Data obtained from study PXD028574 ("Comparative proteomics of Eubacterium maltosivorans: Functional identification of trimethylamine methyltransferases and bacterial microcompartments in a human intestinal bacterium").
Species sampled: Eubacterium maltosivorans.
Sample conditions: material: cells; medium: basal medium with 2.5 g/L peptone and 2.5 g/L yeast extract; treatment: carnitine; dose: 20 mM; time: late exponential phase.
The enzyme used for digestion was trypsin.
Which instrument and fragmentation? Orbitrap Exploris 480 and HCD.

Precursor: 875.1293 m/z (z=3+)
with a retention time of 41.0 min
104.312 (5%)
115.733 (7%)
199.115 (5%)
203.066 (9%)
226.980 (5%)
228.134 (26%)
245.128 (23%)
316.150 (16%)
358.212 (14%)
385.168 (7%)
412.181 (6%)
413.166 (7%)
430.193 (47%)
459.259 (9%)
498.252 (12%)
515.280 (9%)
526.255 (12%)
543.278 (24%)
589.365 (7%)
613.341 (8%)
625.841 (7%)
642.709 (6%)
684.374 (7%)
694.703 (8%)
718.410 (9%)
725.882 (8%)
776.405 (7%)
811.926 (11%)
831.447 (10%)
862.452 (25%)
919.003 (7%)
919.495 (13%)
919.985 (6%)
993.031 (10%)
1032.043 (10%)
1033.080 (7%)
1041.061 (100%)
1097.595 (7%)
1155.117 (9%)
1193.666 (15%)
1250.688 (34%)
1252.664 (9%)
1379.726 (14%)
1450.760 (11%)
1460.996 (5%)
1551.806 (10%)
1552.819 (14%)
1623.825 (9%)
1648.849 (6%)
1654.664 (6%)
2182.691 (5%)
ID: SDINLPFITATAEGPQHLELSLTR
Confidence: 99%
Chemical formula: C116H187N31O38; Matched intensity: 75%; Backbone bonds with an ion: 14 of 23; Organism: Eubacterium maltosivorans; Neutral mass: 2622.366 Da
Peaks accounted for: 589.365 (y5); 718.410 (y6); 1193.666 (y10); 1250.688 (y11); 625.841 (y11(2+)); 1379.726 (y12); 1450.760 (y13); 725.882 (y13(2+)); 1551.806 (y14); 776.405 (y14(2+)); 811.926 (y15(2+)); 862.452 (y16(2+)); 919.003 (y17(2+)); 1041.061 (y19(2+)); 1097.595 (y20(2+)); 203.066 (b2); 316.150 (b3); 430.193 (b4); 543.278 (b5); 459.259 (y4-NH3); 1032.043 (y19-H2O(2+)); 412.181 (b4-H2O); 413.166 (b4-NH3); 526.255 (b5-NH3); 515.280 (a5); 228.134 (int. IN); 245.128 (int. PF); 358.212 (int. LPF); 1552.819 (y14 M+1)